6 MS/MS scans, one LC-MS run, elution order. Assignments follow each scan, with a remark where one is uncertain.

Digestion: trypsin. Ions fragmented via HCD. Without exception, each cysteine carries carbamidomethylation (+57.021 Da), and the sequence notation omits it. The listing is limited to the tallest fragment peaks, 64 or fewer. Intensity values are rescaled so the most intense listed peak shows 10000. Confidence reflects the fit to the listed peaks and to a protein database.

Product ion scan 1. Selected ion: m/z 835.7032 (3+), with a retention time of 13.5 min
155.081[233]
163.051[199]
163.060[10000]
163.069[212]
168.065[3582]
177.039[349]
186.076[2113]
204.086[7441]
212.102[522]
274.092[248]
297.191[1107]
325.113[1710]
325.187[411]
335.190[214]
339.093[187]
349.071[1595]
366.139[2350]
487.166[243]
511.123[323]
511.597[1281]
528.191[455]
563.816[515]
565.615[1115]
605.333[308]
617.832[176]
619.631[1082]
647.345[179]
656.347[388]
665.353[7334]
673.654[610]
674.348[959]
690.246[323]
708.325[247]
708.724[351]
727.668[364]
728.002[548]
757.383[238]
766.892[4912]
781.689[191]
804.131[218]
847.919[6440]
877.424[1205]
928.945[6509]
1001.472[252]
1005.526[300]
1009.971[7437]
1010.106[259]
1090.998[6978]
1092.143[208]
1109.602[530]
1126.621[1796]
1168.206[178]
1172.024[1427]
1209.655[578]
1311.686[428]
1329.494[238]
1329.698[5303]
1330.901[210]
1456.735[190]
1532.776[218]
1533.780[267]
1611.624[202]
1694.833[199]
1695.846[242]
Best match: GPGIKPN(HexNAc2Hex6)QTSK
Probability: 90%
Fragment matches:
155.081[233] b2
163.051[199] unknown
163.060[10000] unknown
163.069[212] unknown
168.065[3582] ox HexNAc-2H2O
177.039[349] unknown
186.076[2113] ox HexNAc-H2O
204.086[7441] ox HexNAc
212.102[522] b3
274.092[248] unknown
297.191[1107] a4
325.113[1710] unknown
325.187[411] b4
335.190[214] y3
339.093[187] unknown
349.071[1595] unknown
366.139[2350] ox HexHexNAc
487.166[243] unknown
511.123[323] unknown
511.597[1281] Y2^3
528.191[455] ox Hex2HexNAc
563.816[515] Y0^2
565.615[1115] Y3^3
605.333[308] unknown
617.832[176] unknown
619.631[1082] Y4^3
647.345[179] b7-NH3
656.347[388] y6-H2O
665.353[7334] Y1^2
673.654[610] Y5^3
674.348[959] y6
690.246[323] unknown
708.325[247] unknown
708.724[351] unknown
727.668[364] unknown
728.002[548] unknown
757.383[238] unknown
766.892[4912] Y2^2
781.689[191] unknown
804.131[218] unknown
847.919[6440] Y3^2
877.424[1205] unknown
928.945[6509] Y4^2
1001.472[252] unknown
1005.526[300] unknown
1009.971[7437] Y5^2
1010.106[259] unknown
1090.998[6978] unknown
1092.143[208] unknown
1109.602[530] unknown
1126.621[1796] Y0
1168.206[178] unknown
1172.024[1427] unknown
1209.655[578] unknown
1311.686[428] unknown
1329.494[238] unknown
1329.698[5303] Y1
1330.901[210] unknown
1456.735[190] unknown
1532.776[218] Y2
1533.780[267] Y2+i
1611.624[202] unknown
1694.833[199] Y3
1695.846[242] Y3+i

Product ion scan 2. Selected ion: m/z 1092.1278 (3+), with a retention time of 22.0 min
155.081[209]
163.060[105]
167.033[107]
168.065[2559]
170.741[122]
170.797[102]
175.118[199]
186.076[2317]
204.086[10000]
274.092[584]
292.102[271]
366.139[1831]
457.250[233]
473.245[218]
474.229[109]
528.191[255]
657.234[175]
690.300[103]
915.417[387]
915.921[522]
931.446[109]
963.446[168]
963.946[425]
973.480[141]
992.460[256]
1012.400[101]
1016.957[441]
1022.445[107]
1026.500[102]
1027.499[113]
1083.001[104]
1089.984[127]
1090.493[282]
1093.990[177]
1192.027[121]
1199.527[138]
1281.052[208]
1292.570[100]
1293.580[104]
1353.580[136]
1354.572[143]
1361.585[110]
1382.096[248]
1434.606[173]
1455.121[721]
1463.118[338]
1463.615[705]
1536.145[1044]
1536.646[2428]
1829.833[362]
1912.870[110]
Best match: no reliable match

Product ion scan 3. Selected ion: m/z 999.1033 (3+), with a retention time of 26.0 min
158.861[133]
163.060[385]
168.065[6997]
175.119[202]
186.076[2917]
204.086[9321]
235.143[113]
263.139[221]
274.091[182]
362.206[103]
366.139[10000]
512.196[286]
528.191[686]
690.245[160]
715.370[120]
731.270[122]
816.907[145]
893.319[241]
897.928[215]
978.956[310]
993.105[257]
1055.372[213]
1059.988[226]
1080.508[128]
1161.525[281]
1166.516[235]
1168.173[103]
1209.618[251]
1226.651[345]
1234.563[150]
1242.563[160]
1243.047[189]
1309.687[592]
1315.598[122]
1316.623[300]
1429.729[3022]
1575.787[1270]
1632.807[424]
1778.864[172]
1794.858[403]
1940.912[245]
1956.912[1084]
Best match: VYVYALN(HexNAc4Hex5Fuc1)QTR
Probability: 90%
Fragment matches:
158.861[133] unknown
163.060[385] unknown
168.065[6997] ox HexNAc-2H2O
175.119[202] y1
186.076[2917] ox HexNAc-H2O
204.086[9321] ox HexNAc
235.143[113] a2
263.139[221] b2
274.091[182] unknown
362.206[103] b3
366.139[10000] ox HexHexNAc
512.196[286] ox HexHexNAcFuc
528.191[686] ox Hex2HexNAc
690.245[160] unknown
715.370[120] Y1^2
731.270[122] unknown
816.907[145] Y2^2
893.319[241] unknown
897.928[215] Y3^2
978.956[310] Y4^2
993.105[257] unknown
1055.372[213] unknown
1059.988[226] Y5^2
1080.508[128] unknown
1161.525[281] unknown
1166.516[235] unknown
1168.173[103] unknown
1209.618[251] unknown
1226.651[345] Y0
1234.563[150] unknown
1242.563[160] unknown
1243.047[189] unknown
1309.687[592] unknown
1315.598[122] unknown
1316.623[300] unknown
1429.729[3022] Y1
1575.787[1270] Y1+Fuc
1632.807[424] Y2
1778.864[172] Y2+Fuc
1794.858[403] Y3
1940.912[245] unknown
1956.912[1084] Y4

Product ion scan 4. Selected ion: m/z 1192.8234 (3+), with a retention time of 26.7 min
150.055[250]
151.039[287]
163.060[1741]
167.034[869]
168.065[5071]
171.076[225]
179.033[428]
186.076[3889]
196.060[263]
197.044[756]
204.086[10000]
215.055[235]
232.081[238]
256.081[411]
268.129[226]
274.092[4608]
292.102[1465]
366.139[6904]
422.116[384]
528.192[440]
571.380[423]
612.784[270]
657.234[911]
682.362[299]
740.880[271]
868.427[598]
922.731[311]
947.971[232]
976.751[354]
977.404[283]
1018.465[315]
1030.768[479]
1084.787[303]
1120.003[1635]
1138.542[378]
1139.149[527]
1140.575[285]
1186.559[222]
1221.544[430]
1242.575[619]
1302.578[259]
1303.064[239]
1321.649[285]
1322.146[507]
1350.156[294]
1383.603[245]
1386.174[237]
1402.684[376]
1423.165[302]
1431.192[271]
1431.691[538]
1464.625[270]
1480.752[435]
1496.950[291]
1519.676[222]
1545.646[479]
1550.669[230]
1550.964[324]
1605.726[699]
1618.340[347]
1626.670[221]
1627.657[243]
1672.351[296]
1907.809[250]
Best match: unidentified

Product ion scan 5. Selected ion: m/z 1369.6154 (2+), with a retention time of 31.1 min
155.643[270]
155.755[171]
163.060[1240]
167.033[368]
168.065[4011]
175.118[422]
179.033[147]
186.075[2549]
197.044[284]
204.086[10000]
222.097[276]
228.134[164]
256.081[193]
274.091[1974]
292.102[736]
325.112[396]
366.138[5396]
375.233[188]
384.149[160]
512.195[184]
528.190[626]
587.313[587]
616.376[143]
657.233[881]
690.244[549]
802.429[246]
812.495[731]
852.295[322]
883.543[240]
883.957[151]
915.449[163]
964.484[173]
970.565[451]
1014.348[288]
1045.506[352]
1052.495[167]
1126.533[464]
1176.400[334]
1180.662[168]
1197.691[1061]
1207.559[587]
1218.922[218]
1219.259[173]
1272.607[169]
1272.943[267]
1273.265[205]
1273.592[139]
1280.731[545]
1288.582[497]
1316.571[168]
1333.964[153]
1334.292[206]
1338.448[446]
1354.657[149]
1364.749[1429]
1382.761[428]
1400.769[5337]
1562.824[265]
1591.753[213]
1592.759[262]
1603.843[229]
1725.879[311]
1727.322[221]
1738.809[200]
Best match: NLSAPVTLNLR, glycosylated (about 1541 Da of glycan, composition uncertain)
Probability: 90%
Fragment matches:
155.643[270] unknown
155.755[171] unknown
163.060[1240] unknown
167.033[368] unknown
168.065[4011] ox HexNAc-2H2O
175.118[422] y1
179.033[147] unknown
186.075[2549] ox HexNAc-H2O
197.044[284] unknown
204.086[10000] ox HexNAc
222.097[276] unknown
228.134[164] b2
256.081[193] unknown
274.091[1974] unknown
292.102[736] unknown
325.112[396] unknown
366.138[5396] ox HexHexNAc
375.233[188] unknown
384.149[160] unknown
512.195[184] unknown
528.190[626] ox Hex2HexNAc
587.313[587] unknown
616.376[143] y5
657.233[881] unknown
690.244[549] unknown
802.429[246] Y2^2
812.495[731] y7
852.295[322] unknown
883.543[240] unknown
883.957[151] unknown
915.449[163] unknown
964.484[173] Y4^2
970.565[451] y9
1014.348[288] unknown
1045.506[352] Y5^2
1052.495[167] unknown
1126.533[464] unknown
1176.400[334] unknown
1180.662[168] unknown
1197.691[1061] Y0
1207.559[587] unknown
1218.922[218] unknown
1219.259[173] unknown
1272.607[169] unknown
1272.943[267] unknown
1273.265[205] unknown
1273.592[139] unknown
1280.731[545] unknown
1288.582[497] unknown
1316.571[168] unknown
1333.964[153] unknown
1334.292[206] unknown
1338.448[446] unknown
1354.657[149] unknown
1364.749[1429] unknown
1382.761[428] unknown
1400.769[5337] Y1
1562.824[265] unknown
1591.753[213] unknown
1592.759[262] unknown
1603.843[229] Y2
1725.879[311] unknown
1727.322[221] unknown
1738.809[200] unknown

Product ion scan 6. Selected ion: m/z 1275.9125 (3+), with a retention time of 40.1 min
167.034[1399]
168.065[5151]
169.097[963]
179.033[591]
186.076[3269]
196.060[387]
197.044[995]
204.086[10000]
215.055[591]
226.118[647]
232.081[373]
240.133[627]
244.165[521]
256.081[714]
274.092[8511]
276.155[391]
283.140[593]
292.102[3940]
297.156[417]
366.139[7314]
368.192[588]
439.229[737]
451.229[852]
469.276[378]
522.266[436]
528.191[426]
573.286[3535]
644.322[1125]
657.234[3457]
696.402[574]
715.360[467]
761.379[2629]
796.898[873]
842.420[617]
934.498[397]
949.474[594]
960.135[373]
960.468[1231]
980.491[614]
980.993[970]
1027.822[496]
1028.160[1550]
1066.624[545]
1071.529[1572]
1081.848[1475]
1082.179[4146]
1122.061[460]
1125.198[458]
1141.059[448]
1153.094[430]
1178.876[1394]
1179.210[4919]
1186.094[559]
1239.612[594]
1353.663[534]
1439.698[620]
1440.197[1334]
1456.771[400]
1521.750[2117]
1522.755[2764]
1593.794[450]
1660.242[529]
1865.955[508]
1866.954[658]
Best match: none found